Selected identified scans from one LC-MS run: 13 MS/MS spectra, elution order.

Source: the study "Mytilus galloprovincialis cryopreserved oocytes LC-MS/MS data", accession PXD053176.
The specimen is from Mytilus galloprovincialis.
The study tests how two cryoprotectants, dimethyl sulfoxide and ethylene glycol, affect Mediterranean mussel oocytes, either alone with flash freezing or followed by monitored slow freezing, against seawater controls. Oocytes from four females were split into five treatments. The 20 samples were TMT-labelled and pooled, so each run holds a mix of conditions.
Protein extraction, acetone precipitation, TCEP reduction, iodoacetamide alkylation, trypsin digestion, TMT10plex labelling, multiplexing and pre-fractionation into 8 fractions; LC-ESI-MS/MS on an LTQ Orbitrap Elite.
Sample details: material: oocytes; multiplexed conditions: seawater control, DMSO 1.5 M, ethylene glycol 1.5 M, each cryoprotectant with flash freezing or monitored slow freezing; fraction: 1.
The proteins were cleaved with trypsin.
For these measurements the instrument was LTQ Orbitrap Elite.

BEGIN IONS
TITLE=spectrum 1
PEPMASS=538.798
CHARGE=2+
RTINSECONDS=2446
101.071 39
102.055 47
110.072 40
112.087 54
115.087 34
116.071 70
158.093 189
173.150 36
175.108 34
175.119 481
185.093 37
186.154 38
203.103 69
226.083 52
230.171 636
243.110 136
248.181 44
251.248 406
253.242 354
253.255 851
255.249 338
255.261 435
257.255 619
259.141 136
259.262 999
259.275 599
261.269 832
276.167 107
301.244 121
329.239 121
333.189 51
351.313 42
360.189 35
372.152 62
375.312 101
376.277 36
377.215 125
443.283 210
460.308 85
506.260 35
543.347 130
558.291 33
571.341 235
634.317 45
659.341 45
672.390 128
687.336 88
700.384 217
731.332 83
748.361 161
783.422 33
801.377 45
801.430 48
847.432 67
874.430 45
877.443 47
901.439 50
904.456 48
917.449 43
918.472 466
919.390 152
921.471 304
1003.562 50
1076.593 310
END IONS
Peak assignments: Imm-Q = 101.071, Imm-E = 102.055, Imm-R-NH3 = 112.087, y1-NH3 = 158.093, y1 = 175.119, cleaved tag = 230.171, y2-NH3 = 259.141, y2 = 276.167, a1 = 301.244, b1 = 329.239, y3-NH3 = 360.189, internal-NQE = 372.152, y3 = 377.215, b2 = 443.283, y4 = 506.260, a3 = 543.347, b3 = 571.341, y5 = 634.317, a4 = 672.390, b4 = 700.384, y6-NH3 = 731.332, y6 = 748.361, b5-H2O = 783.422, b5 = 801.430, p = 1076.593
Candidate peptides:
1. [TMT6plex]-VNQETTR (prob. 99%)
Share of listed intensity explained: 33%
From protein: Hyaluronan-mediated motility receptor (MGAL_10B025959, A0A8B6HRJ2)
Organism: Mytilus galloprovincialis

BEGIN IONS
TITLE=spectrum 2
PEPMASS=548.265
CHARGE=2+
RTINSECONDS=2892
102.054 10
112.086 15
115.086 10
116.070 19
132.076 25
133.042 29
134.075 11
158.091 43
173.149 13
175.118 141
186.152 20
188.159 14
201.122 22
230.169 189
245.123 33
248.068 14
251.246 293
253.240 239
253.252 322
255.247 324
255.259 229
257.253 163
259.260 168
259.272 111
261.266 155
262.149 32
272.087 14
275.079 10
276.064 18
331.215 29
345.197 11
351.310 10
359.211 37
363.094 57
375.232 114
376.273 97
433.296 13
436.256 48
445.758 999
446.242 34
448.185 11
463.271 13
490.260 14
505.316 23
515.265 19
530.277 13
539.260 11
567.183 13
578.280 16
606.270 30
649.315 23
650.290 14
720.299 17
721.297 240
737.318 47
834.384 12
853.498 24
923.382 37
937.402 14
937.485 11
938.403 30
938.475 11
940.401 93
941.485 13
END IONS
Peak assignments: Imm-E = 102.054, Imm-R-NH3 = 112.086, Imm-C(cam) = 133.042, y1-NH3 = 158.091, y1 = 175.118, cleaved tag = 230.169, y2-NH3 = 245.123, y2 = 262.149, a1 = 331.215, b1 = 359.211, y3 = 375.232, b2 = 446.242, y4 = 490.260, p-H2O 2+ = 539.260, a3 = 578.280, b3 = 606.270, y5 = 650.290, y6-NH3 = 720.299, b4 = 721.297, y6 = 737.318, b5 = 834.384
Candidate peptides:
1. [TMT6plex]-ESC[Carbamidomethyl]DISR (prob. 99%)
Share of listed intensity explained: 23%
From protein: NADP-dependent oxidoreductase domain-containing protein (MGAL_10B014845, A0A8B6GIM7)
Organism: Mytilus galloprovincialis

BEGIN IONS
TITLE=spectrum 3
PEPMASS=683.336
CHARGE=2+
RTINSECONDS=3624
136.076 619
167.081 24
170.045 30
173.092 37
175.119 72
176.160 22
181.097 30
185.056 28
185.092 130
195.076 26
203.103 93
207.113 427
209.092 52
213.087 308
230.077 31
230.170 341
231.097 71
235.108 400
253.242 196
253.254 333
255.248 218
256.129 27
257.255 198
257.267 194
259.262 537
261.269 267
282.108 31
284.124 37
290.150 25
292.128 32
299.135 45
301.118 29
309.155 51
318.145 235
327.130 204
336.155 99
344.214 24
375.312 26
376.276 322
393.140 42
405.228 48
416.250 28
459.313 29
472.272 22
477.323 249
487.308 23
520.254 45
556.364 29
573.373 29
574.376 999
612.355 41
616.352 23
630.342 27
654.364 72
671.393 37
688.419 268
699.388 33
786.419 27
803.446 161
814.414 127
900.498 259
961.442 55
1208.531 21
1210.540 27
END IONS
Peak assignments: y1 = 175.119, cleaved tag = 230.170, y5 2+ = 318.145, b1 = 344.214, y3 = 405.228, b2 = 472.272, y4 = 520.254, b4 = 630.342, b7 = 961.442
Candidate peptides:
1. [TMT6plex]-NQSATDDMVR (prob. 90%)
Share of listed intensity explained: 10%
From protein: 4-coumarate--CoA ligase (MGAL_10B072428, A0A8B6F330)
Organism: Mytilus galloprovincialis

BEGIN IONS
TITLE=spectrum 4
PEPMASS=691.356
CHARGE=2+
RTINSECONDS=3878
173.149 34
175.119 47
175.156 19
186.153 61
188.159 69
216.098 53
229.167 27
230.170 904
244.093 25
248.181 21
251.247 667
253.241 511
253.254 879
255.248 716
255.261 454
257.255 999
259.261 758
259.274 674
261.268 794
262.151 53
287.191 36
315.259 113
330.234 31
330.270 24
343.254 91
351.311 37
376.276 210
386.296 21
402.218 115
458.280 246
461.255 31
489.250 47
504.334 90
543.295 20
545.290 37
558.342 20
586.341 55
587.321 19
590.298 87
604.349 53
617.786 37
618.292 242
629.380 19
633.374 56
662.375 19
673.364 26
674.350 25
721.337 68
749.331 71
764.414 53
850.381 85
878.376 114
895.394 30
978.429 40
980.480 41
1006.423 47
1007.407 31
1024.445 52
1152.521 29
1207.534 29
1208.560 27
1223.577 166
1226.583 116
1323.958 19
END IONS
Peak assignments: cleaved tag = 230.170, b1 = 287.191, y1 = 376.276, b2 = 402.218, a3 = 461.255, b3 = 489.250, y2 = 504.334, a4 = 590.298, b4 = 618.292, y3 = 633.374, a5 = 721.337, b5 = 749.331, y4 = 764.414, a6 = 850.381, b6 = 878.376
Candidate peptides:
1. [TMT6plex]-GDSEMEQK[TMT6plex] (prob. 90%)
Share of listed intensity explained: 21%
From protein: Phosphoribosylformylglycinamidine synthase (MGAL_10B067844, A0A8B6BJ82)
Organism: Mytilus galloprovincialis

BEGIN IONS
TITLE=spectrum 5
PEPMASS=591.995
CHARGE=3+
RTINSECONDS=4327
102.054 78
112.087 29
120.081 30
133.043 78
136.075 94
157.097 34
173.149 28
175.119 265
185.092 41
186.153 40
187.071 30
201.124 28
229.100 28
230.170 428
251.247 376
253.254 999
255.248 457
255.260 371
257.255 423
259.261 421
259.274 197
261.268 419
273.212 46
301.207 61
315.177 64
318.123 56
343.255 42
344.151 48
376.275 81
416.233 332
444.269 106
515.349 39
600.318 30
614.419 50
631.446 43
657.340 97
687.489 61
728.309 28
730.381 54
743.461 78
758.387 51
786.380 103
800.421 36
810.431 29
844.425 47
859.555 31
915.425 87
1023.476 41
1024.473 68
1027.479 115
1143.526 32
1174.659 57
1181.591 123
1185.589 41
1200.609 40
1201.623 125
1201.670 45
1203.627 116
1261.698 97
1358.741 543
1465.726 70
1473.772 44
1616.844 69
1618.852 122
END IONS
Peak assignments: Imm-E = 102.054, Imm-R-NH3 = 112.087, y1 = 175.119, cleaved tag = 230.170, a1 = 273.212, b1 = 301.207, b2 = 416.233, y2-NH3 = 515.349, b4 = 600.318, y3-NH3 = 614.419, y3 = 631.446, b5 = 657.340, y4-NH3 = 743.461, a6 = 758.387, b6 = 786.380, y5 = 859.555, b7 = 915.425, b9 = 1143.526, y8 = 1174.659, y9 = 1261.698, y10 = 1358.741, y11 = 1473.772
Candidate peptides:
1. [TMT6plex]-ADPSGEEVEVK[TMT6plex]R (prob. 99%)
Share of listed intensity explained: 31%
From protein: cAMP-dependent protein kinase type II regulatory subunit (MGAL_10B090959, A0A8B6D8K5)
Organism: Mytilus galloprovincialis

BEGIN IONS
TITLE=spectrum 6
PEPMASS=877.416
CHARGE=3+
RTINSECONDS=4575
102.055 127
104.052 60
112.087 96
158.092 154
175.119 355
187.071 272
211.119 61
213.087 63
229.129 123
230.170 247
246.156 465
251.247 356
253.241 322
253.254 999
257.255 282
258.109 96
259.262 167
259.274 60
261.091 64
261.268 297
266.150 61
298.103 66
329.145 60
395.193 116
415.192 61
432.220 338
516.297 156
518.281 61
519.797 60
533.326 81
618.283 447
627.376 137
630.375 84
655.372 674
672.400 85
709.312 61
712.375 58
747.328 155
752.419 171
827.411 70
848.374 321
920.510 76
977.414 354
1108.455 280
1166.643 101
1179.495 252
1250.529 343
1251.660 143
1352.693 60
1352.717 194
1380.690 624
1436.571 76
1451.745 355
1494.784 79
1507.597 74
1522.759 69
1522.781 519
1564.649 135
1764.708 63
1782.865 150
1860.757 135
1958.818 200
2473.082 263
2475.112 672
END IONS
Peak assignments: Imm-E = 102.055, Imm-M = 104.052, Imm-R-NH3 = 112.087, y1-NH3 = 158.092, y1 = 175.119, internal-EG = 187.071, y2-NH3 = 229.129, cleaved tag = 230.170, y2 = 246.156, internal-AEG = 258.109, internal-ME = 261.091, internal-PPA = 266.150, internal-AEGA = 329.145, internal-PPAE = 395.193, y4-NH3 = 415.192, y4 = 432.220, b3 = 516.297, y6 = 618.283, b4-NH3 = 655.372, b4 = 672.400, y7 = 747.328, b5-NH3 = 752.419, b15 2+ = 827.411, y8 = 848.374, b7-NH3 = 920.510, y9 = 977.414, y10 = 1108.455, y11 = 1179.495, y12 = 1250.529, b11 = 1251.660, a12 = 1352.717, b12 = 1380.690, b13 = 1451.745, a14 = 1494.784, b14 = 1522.781, y16 = 1564.649, y18 = 1764.708, b16 = 1782.865, y20 = 1958.818
Candidate peptides:
1. [TMT6plex]-TNARPPAEGAGEAAMETEGEGEAR (prob. 99%)
Share of listed intensity explained: 65%

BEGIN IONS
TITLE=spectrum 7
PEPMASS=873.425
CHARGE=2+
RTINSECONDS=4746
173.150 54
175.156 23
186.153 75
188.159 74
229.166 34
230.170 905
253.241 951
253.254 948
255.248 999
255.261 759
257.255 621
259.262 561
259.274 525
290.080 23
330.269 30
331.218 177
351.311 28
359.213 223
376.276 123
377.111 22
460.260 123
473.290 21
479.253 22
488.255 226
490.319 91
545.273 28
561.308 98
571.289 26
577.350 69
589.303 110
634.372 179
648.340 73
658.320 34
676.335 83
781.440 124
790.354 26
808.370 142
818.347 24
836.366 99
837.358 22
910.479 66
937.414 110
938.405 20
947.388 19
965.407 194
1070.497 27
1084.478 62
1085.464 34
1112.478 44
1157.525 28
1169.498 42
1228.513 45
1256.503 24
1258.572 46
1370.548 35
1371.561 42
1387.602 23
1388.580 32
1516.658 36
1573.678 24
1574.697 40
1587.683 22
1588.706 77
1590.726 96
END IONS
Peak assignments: cleaved tag = 230.170, a1 = 331.218, b1 = 359.213, y1 = 376.276, internal-SC[Carbamidomethyl]E = 377.111, a2 = 460.260, y2-NH3 = 473.290, b2 = 488.255, y2 = 490.319, a3 = 561.308, b3-H2O = 571.289, y3 = 577.350, b3 = 589.303, y4 = 634.372, a4 = 648.340, b4-H2O = 658.320, b4 = 676.335, y5 = 781.440, a5 = 808.370, b5-H2O = 818.347, b5 = 836.366, y6 = 910.479, a6 = 937.414, b6-H2O = 947.388, b6 = 965.407, a7 = 1084.478, b7 = 1112.478, b8 = 1169.498
Candidate peptides:
1. [TMT6plex]-EETSC[Carbamidomethyl]EFGSNK[TMT6plex] (prob. 99%)
Share of listed intensity explained: 35%
From protein: Solute carrier family 25 (Mitochondrial phosphate transporter), member 3 (MGAL_10B006256, A0A8B6FIW7)
Organism: Mytilus galloprovincialis

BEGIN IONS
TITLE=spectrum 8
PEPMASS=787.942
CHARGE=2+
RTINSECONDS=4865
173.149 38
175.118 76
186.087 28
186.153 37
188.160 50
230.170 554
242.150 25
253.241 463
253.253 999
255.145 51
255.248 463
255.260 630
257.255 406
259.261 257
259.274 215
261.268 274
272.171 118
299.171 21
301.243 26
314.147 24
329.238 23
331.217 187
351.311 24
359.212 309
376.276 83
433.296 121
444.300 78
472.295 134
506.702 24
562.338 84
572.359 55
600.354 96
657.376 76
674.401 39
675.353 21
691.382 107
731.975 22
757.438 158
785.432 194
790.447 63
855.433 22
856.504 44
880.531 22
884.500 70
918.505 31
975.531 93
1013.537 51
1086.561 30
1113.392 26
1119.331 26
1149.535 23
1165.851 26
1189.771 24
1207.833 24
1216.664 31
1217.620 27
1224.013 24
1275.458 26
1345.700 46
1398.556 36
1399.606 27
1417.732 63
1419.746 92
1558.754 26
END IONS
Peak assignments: cleaved tag = 230.170, internal-LQG = 299.171, internal-QGQ = 314.147, a1 = 331.217, b1 = 359.212, y1 = 376.276, y2 = 433.296, a2 = 444.300, b2 = 472.295, y3 = 562.338, a3 = 572.359, b3 = 600.354, b4 = 657.376, y4 = 691.382, a5 = 757.438, b5 = 785.432, y5 = 790.447, a6 = 856.504, b6 = 884.500, y6 = 918.505, y7 = 975.531, b7 = 1013.537, y8-NH3 = 1086.561, y9 = 1216.664
Candidate peptides:
1. [TMT6plex]-ELQGQVEEGK[TMT6plex] (prob. 99%)
Share of listed intensity explained: 36%
From protein: Peroxin-19 (MGAL_10B046529, A0A8B6H8H9)
Organism: Mytilus galloprovincialis

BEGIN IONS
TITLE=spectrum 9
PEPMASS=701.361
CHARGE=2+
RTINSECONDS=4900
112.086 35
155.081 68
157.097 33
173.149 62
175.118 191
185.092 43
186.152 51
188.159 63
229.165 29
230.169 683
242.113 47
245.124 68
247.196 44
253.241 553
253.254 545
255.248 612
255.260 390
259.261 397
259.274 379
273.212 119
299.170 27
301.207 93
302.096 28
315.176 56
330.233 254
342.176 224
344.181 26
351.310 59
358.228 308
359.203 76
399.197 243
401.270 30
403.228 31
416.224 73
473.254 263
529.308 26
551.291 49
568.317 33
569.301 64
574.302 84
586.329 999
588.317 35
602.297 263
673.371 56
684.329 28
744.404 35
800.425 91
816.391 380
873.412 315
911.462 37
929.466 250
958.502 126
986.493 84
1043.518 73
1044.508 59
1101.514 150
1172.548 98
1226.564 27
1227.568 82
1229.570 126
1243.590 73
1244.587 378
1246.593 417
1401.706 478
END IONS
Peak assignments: Imm-R-NH3 = 112.086, internal-GP = 155.081, internal-PS-CO = 157.097, y1 = 175.118, internal-PS = 185.092, cleaved tag = 230.169, internal-GPS = 242.113, y2-NH3 = 245.124, a1 = 273.212, b1 = 301.207, internal-GDE = 302.096, a2 = 330.233, y3-NH3 = 342.176, b2 = 358.228, y3 = 359.203, y4-NH3 = 399.197, y4 = 416.224, b3 = 473.254, y5 = 529.308, y6-H2O = 568.317, y6-NH3 = 569.301, a4 = 574.302, y6 = 586.329, b4 = 602.297, y7-NH3 = 684.329, y8 = 800.425, b6 = 816.391, b7 = 873.412, y9-H2O = 911.462, y9 = 929.466, a8 = 958.502, b8 = 986.493, b9 = 1043.518, y11 = 1101.514, p = 1401.706
Candidate peptides:
1. [TMT6plex]-AGDEVDGLGPSR (prob. 99%)
Share of listed intensity explained: 57%
From protein: P-type Ca(2+) transporter (MGAL_10B007397, A0A8B6GRE3)
Organism: Mytilus galloprovincialis

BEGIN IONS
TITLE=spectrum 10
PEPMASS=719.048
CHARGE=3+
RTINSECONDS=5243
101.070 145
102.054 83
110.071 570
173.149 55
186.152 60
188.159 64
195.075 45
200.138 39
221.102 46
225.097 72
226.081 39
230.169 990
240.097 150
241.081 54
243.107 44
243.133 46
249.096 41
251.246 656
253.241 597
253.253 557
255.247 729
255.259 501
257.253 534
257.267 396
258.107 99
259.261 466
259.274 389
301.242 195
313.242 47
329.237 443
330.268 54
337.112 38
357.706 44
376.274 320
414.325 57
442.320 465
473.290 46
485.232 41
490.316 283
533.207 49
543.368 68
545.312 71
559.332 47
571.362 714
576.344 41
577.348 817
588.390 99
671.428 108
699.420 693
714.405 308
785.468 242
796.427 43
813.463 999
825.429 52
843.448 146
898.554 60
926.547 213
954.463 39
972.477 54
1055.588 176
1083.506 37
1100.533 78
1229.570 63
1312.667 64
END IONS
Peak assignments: Imm-Q = 101.070, Imm-E = 102.054, Imm-H = 110.071, internal-HS = 225.097, cleaved tag = 230.169, internal-EQ-H2O = 240.097, internal-QN = 243.107, internal-IE = 243.133, internal-EQ = 258.107, a1 = 301.242, b1 = 329.237, y4 2+ = 357.706, y1 = 376.274, a2 = 414.325, b2 = 442.320, y2-NH3 = 473.290, internal-IEQN = 485.232, y2 = 490.316, a3 = 543.368, y3-H2O = 559.332, b3 = 571.362, y3 = 577.348, a4 = 671.428, b4 = 699.420, y4 = 714.405, a5 = 785.468, b5 = 813.463, y5 = 843.448, a6 = 898.554, b6 = 926.547, b7 = 1055.588
Candidate peptides:
1. [TMT6plex]-VIEQNIEQEEHSNK[TMT6plex] (prob. 99%)
Share of listed intensity explained: 59%
From protein: Syntaxin 1A (MGAL_10B004817, A0A8B6G7U4)
Organism: Mytilus galloprovincialis

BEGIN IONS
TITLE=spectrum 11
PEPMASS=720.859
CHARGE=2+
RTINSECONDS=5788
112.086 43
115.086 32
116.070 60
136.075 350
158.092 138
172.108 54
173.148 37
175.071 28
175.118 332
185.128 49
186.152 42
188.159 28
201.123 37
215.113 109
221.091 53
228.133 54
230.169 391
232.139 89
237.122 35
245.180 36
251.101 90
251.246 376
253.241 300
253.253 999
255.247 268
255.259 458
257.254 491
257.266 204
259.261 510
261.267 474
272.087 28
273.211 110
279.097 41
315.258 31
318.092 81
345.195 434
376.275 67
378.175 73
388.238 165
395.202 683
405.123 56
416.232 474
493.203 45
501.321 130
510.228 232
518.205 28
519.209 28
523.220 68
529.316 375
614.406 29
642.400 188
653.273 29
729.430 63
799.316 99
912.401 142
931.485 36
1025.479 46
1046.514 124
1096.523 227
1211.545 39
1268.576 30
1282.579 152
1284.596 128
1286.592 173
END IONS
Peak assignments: Imm-R-NH3 = 112.086, Imm-Y = 136.075, y1-NH3 = 158.092, internal-SS = 175.071, y1 = 175.118, internal-AI = 185.128, internal-LS = 201.123, y2-NH3 = 215.113, internal-YG = 221.091, cleaved tag = 230.169, y2 = 232.139, internal-DY-CO = 251.101, internal-DY = 279.097, internal-SDD = 318.092, b1 = 345.195, y3-NH3 = 378.175, a2 = 388.238, y3 = 395.202, internal-SSDD = 405.123, b2 = 416.232, y4-NH3 = 493.203, a3 = 501.321, y4 = 510.228, b3 = 529.316, a4 = 614.406, b4 = 642.400, b5 = 729.430, y7 = 799.316, y8 = 912.401, b7 = 931.485, y9 = 1025.479, b8 = 1046.514, y10 = 1096.523
Candidate peptides:
1. [TMT6plex]-DAILSSDDYGR (prob. 99%)
Share of listed intensity explained: 50%
From protein: Spectrin alpha (MGAL_10B045158, A0A8B6D810)
Organism: Mytilus galloprovincialis

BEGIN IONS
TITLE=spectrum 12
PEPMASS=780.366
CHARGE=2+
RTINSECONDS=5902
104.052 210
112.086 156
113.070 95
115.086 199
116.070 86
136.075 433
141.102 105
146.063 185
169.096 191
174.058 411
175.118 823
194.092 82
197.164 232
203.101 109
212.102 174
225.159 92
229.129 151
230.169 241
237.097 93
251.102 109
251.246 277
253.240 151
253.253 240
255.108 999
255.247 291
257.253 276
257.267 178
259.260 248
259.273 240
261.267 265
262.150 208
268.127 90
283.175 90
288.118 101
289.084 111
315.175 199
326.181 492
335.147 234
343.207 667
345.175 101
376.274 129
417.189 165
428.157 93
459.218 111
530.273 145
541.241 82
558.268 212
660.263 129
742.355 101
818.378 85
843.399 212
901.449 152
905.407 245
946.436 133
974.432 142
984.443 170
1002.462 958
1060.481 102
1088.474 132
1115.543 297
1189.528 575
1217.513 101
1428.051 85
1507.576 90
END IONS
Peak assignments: Imm-M = 104.052, Imm-R-NH3 = 112.086, internal-PA-CO = 141.102, a1 = 146.063, internal-PA = 169.096, b1 = 174.058, y1 = 175.118, y2-NH3 = 229.129, b2 = 289.084, y3-NH3 = 326.181, y3 = 343.207, a3 = 417.189, b3-NH3 = 428.157, a4 = 530.273, b4-NH3 = 541.241, b4 = 558.268, internal-PSTMNE = 660.263, b6 = 742.355, y7 = 818.378, b7 = 843.399, y8 = 905.407, b8 = 974.432, y9-H2O = 984.443, y9 = 1002.462, a9 = 1060.481, b9 = 1088.474, y10 = 1115.543, a10 = 1189.528, b10 = 1217.513
Candidate peptides:
1. [Acetyl]-MDRLPSTMNEPAR (prob. 99%)
Share of listed intensity explained: 52%
From protein: Nucleophosmin 1 (MGAL_10B087379, A0A8B6CK33)
Organism: Mytilus galloprovincialis

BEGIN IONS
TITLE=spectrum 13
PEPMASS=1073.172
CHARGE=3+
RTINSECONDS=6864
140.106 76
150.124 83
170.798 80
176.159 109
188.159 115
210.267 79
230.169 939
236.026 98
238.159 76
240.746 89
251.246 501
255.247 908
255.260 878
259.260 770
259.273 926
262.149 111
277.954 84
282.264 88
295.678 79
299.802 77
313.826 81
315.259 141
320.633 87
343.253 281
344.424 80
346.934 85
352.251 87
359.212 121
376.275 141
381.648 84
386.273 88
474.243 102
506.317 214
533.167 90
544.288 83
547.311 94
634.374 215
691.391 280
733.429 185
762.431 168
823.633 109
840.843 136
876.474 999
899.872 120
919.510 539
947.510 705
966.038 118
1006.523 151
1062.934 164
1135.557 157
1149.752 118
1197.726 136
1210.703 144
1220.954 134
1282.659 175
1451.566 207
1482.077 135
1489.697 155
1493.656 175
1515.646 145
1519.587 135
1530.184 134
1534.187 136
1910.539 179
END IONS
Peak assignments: cleaved tag = 230.169, a1 = 315.259, b1 = 343.253, b2 = 506.317, b3 = 634.374, b4 = 691.391, y4 = 733.429, b5 = 762.431, b7 = 876.474, a8 = 919.510, b8 = 947.510, y7 = 1006.523, y8 = 1135.557, y12 = 1493.656
Candidate peptides:
1. [TMT6plex]-IYQGAGGAPPPGGEGGEGGDEEGSEK[TMT6plex]DEL (prob. 90%)
Share of listed intensity explained: 36%
From protein: Endoplasmic reticulum chaperone BIP (MGAL_10B043700, A0A8B6DZ82)
Organism: Mytilus galloprovincialis